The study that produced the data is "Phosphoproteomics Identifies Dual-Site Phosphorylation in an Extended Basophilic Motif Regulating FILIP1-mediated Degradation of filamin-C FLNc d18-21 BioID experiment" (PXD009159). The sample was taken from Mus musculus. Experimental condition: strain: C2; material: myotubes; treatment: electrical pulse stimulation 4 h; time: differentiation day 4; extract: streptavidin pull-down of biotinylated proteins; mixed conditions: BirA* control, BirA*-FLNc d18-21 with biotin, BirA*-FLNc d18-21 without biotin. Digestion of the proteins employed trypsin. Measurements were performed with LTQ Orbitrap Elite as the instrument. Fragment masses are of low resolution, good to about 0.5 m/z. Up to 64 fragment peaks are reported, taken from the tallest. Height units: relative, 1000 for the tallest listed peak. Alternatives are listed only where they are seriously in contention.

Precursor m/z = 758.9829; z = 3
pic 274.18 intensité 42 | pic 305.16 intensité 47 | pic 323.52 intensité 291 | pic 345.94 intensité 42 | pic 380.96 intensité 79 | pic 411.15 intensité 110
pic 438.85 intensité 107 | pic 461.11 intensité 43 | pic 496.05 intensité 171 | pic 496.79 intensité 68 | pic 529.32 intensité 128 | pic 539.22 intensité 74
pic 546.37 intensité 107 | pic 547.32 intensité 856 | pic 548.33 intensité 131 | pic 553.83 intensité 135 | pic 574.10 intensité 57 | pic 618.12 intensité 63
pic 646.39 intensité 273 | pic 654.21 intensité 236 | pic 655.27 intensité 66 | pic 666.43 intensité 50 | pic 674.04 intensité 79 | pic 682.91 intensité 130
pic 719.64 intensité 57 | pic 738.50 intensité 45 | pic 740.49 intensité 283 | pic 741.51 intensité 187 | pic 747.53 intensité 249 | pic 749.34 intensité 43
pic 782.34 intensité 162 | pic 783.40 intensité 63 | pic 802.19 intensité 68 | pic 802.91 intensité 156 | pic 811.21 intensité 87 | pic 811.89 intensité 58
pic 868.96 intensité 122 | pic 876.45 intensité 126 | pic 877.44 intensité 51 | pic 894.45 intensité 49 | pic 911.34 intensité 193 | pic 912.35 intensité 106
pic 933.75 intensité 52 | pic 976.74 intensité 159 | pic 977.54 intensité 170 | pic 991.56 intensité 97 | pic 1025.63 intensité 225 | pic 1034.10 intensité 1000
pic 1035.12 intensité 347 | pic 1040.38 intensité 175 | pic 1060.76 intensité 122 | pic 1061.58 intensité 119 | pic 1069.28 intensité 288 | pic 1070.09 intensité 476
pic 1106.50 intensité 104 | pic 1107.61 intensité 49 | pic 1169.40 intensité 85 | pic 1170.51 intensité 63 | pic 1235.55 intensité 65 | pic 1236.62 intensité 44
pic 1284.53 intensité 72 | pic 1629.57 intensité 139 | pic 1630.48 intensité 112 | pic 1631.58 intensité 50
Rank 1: HANSEDQEEEDDDDVPR(+10.01)EK(+8.01)
Chance of being right: 0.99
Chemical formula: C76[13C]12H133N21[15N]6O43 | Calculated monoisotopic mass: 2273.9275 Da | Precursor mass error: -0.3 ppm | Bond coverage: 13 of 18 | Taxon: Mus musculus
Fragment matches: y4 547.32 | y4(2+) 274.18 | y5 646.39 | y7 876.45 | y7(2+) 438.85 | y8 991.56 | y9 1106.50 | y9(2+) 553.83 | y10 1235.55 | y11(2+) 682.91 | y12(2+) 747.53 | y13(2+) 811.21 | y14(2+) 868.96 | y16(2+) 976.74 | y17(2+) 1034.10 | y18(2+) 1069.28 | b5 539.22 | b6 654.21 | b7 782.34 | b8 911.34 | b9 1040.38 | b10 1169.40 | b11 1284.53 | b14 1629.57 | y4-H2O 529.32 | y12-H2O(2+) 738.50 | b3-H2O 305.16 | b8-NH3 894.45 | b18(2+) or y18-H2O(2+) 1060.76 | y4 isotope 548.33 | b6 isotope 655.27 | b7 isotope 783.40 | y7 isotope 877.44 | b8 isotope 912.35 | y9 isotope 1107.61 | b10 isotope 1170.51 | y10 isotope 1236.62 | b14 isotope 1630.48